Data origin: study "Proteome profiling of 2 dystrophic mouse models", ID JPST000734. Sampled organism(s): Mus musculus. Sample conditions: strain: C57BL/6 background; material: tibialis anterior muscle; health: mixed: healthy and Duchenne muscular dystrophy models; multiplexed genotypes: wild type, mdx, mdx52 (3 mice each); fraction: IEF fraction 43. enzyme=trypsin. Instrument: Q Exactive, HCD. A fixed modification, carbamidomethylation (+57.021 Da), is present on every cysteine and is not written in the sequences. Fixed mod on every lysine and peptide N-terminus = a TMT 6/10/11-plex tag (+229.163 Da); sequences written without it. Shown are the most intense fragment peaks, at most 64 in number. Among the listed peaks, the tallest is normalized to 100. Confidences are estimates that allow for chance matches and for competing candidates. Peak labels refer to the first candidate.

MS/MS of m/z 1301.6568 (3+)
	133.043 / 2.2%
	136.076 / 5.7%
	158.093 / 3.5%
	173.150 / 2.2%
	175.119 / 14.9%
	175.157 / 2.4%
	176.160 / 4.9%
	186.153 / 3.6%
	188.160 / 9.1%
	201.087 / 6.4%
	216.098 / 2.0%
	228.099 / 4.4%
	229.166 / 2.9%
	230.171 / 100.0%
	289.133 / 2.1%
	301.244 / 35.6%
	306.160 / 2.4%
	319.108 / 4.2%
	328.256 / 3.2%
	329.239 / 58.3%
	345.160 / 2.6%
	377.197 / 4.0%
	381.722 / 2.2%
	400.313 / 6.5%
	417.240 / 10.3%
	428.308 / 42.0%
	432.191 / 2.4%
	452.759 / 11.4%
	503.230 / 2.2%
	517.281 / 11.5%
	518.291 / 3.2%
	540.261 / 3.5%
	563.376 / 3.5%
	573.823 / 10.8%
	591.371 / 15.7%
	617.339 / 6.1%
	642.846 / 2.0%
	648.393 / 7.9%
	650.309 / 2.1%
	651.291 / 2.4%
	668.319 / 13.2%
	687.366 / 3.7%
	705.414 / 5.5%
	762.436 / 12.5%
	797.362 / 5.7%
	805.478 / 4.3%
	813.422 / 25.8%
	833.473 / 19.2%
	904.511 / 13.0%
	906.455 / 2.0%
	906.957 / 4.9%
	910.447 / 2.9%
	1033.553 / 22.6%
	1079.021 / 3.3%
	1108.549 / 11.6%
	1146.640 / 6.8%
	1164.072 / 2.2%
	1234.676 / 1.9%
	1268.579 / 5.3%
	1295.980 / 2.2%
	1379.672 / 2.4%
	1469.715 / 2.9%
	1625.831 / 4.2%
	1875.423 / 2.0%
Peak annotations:
175.119: y1
306.160: y2
377.197: y3
540.261: y4
668.319: y5
797.362: y6
910.447: y7
1108.549: y9
1268.579: y10
1625.831: y11
813.422: y11++
906.455: y13++
329.239: b1
428.308: b2
591.371: b3
648.393: b4
705.414: b5
762.436: b6
833.473: b7
904.511: b8
1033.553: b9
1146.640: b10
158.093: y1-NH3
289.133: y2-NH3
651.291: y5-NH3
301.244: a1
400.313: a2
563.376: a3
805.478: a7
1295.980: prec-NH3+++
201.087: int(AE)
216.098: int(SQ)
319.108: int(SCA)
345.160: int(CAL)
432.191: int(ISCA)
133.043: immonium C(cam)
136.076: immonium Y
230.171: cleaved tag
Match: VVYGGGAAEISCALAVSQEADKCPTLEQYAMR - very high, 99%
PTMs: only the fixed ones
Elemental formula: C162[13C]8H274N42[15N]2O54S3
Precursor error: +1.7 ppm
Cleavages seen: 21 of 31
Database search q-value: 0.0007
Protein match: T-complex protein 1 subunit epsilon (Cct5, P80316)
Position in protein: 418-449
Protein's organism: Mus musculus